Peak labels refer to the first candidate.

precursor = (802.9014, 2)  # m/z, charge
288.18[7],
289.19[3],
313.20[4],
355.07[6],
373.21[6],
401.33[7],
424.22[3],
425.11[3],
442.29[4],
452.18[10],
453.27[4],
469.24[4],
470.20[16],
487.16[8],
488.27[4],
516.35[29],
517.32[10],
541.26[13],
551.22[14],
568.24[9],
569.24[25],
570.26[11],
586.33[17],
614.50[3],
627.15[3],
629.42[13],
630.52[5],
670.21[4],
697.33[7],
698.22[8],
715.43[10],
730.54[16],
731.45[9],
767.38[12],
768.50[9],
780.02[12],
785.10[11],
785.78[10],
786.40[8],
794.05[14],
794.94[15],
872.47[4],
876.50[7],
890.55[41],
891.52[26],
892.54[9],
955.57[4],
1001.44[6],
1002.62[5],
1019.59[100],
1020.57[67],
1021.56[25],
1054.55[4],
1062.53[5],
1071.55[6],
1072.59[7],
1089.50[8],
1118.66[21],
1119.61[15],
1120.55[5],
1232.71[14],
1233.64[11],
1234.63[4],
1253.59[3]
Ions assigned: 288.18 [y2]; 373.21 [b4]; 401.33 [y3]; 469.24 [b5-H2O]; 470.20 [b5-NH3]; 487.16 [b5]; 516.35 [y4]; 517.32 [y4 iso1]; 568.24 [b6-H2O]; 569.24 [b6-NH3]; 570.26 [b6-NH3 iso1]; 586.33 [b6]; 629.42 [y5]; 630.52 [y5 iso1]; 697.33 [b7-H2O]; 715.43 [b7]; 730.54 [y6]; 731.45 [y6 iso1]; 794.05 [precursor-H2O++]; 872.47 [y7-H2O]; 890.55 [y7]; 891.52 [y7 iso1]; 1019.59 [y8]; 1020.57 [y8 iso1]; 1071.55 [b10-H2O]; 1072.59 [b10-NH3]; 1089.50 [b10]; 1118.66 [y9]; 1119.61 [y9 iso1]; 1232.71 [y10]; 1233.64 [y10 iso1]
Best hit: VGSENVEC[+57.0215]TIS[+27.9949]ILR
Match probability: 0.90
Mass error: +0.4 ppm; Backbone bonds with an ion: 9 of 13; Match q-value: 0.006; Species: Saccharomyces cerevisiae; Neutral mass: 1603.788 Da; Order not fixed by the main ion series: V1-E4, L13-R14

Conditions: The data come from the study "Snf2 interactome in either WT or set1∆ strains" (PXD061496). The sample was obtained from Saccharomyces cerevisiae. Sample conditions: material: Snf2-GFP affinity purification; extract: GFP nanobody pull-down, in-gel trypsin digest. The proteins underwent trypsin digestion. Recorded on Orbitrap Fusion. Fragments were measured at unit resolution, so match them within 0.5 m/z.